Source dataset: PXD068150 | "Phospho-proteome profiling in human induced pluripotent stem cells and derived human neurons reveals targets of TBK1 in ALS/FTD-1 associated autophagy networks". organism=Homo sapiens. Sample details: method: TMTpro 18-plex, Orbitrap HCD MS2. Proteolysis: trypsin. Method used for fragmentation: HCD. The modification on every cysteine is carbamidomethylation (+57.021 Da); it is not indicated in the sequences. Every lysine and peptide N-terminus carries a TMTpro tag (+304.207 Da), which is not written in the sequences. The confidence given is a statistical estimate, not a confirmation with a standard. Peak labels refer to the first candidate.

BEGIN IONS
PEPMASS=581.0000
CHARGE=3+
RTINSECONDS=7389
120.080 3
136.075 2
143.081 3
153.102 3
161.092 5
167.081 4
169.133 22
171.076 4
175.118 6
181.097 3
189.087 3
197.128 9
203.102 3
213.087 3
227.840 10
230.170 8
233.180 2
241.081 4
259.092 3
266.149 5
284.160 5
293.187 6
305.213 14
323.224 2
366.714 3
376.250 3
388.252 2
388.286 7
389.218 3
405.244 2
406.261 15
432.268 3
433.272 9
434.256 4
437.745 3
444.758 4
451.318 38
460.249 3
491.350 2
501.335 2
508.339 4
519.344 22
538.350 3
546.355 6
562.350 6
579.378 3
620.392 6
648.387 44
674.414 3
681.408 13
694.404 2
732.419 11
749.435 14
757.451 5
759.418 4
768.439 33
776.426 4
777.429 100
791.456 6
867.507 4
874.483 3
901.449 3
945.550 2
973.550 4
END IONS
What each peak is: 451.318 (y1 +K), 681.408 (y3 +TE), 768.439 (y4 +S), 867.507 (y5 +V), 434.256 (y5(2+)), 406.261 (b1 +T), 519.344 (b2 +L), 648.387 (b3 +E), 777.429 (b4 +E), 874.483 (b5 +P), 973.550 (b6 +V), 562.350 (y2-H2O), 501.335 (b2-H2O), 759.418 (b4-H2O), 491.350 (a2), 620.392 (a3), 749.435 (a4), 945.550 (a6), 161.092 (internal-ST-CO), 169.133 (internal-PV-CO), 171.076 (internal-ST-H2O), 189.087 (internal-ST), 197.128 (internal-PV), 241.081 (internal-EE-H2O), 259.092 (internal-EE), 266.149 (internal-PVS-H2O), 284.160 (internal-PVS), 305.213 (whole tag)
Proposed peptide: TLEEPVSTEK - 99%
Theoretical neutral mass: 1739.9802 Da
Precursor mass error: -1.2 ppm
Bonds covered: 8 of 9
From protein: Protein SCAF11 (SCAF11, Q99590)
Location: 1451-1460
Species: Homo sapiens
Measured neutral mass: 1739.978 Da
Order not fixed by the main ion series: T8-E9